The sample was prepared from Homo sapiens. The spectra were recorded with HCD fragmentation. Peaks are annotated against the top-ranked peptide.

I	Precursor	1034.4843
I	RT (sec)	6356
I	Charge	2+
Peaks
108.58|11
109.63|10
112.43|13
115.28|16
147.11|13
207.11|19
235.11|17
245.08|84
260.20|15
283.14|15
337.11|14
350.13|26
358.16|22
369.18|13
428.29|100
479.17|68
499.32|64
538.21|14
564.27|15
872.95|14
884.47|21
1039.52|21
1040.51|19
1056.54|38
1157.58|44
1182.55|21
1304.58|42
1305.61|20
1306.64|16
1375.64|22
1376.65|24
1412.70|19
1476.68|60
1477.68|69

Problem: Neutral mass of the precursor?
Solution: Taking the proton mass 1.00728 off the m/z and then multiplying by 2 gives 2066.954 Da.

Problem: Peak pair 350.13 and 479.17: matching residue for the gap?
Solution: The difference is 129.04, which corresponds to glutamate (E), residue mass 129.04.

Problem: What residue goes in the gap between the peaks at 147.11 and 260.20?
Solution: Subtraction gives 113.09, which matches the residue mass of leucine or isoleucine (L/I) (113.08).

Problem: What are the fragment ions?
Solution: 147.11 (y1+); 260.20 (y2+); 428.29 (y4+); 499.32 (y5+); 884.47 (y9+); 1056.54 (y11+); 1157.58 (y12+); 1375.64 (y14+); 1476.68 (y15+); 235.11 (b2+); 350.13 (b3+); 479.17 (b4+); 1039.52 (y11-NH3+); 1412.70 (y15-CH4SO+); 207.11 (a2+); 245.08 (internal DE); 1376.65 (y14+ isotope); 1477.68 (y15+ isotope)

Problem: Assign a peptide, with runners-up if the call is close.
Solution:
* SFDEITAM(ox)TGDGVNDAPALK [almost certain, 99%]